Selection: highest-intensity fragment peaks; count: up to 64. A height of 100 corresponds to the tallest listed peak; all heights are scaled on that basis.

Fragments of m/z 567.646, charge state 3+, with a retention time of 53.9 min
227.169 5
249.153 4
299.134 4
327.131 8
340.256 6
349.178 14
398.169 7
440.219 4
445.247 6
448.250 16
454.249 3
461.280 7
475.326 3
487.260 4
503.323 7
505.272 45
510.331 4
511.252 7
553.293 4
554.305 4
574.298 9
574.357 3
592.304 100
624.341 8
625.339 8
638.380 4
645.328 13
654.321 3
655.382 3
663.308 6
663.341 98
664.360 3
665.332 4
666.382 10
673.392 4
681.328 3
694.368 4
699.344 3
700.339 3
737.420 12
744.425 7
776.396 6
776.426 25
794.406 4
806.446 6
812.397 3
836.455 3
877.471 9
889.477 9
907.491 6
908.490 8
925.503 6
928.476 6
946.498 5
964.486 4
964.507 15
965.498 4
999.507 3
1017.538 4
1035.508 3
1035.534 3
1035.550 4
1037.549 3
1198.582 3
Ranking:
1) LLIYYASTLASGVSSR | 75%
Neutral mass: 1699.916 Da
Peak assignments:
* 327.131 = int YY
* 340.256 = b3
* 349.178 = y3
* 398.169 = int YYA
* 440.219 = int IYY
* 448.250 = y4
* 475.326 = a4
* 487.260 = y5-H2O
* 503.323 = b4
* 505.272 = y5
* 511.252 = int IYYA
* 574.298 = y6-H2O
* 592.304 = y6
* 645.328 = y7-H2O
* 663.341 = y7
* 666.382 = b5
* 681.328 = y13(2+)
* 737.420 = b6
* 776.426 = y8
* 806.446 = b7-H2O
* 877.471 = y9
* 907.491 = b8-H2O
* 925.503 = b8
* 946.498 = y10-H2O
* 964.507 = y10
* 1017.538 = y11-H2O
* 1035.550 = y11

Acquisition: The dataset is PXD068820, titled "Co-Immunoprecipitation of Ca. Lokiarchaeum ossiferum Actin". The sample was sourced from Candidatus Lokiarchaeum ossiferum. Mild formaldehyde crosslinking, detergent lysis, anti-Lokiactin or IgG magnetic-bead IP; on-bead LysC/trypsin digestion, C18 StageTips; nanoLC (Aurora C18, 60 min gradient) on timsTOF HT in DDA-PASEF mode; FragPipe label-free quantification. Experimental condition: material: formaldehyde-crosslinked cell lysate; treatment: anti-Lokiactin antibody pull-down; extract: immunoprecipitation, on-bead digest. Protease for the digest: trypsin. For these measurements the instrument was timsTOF HT.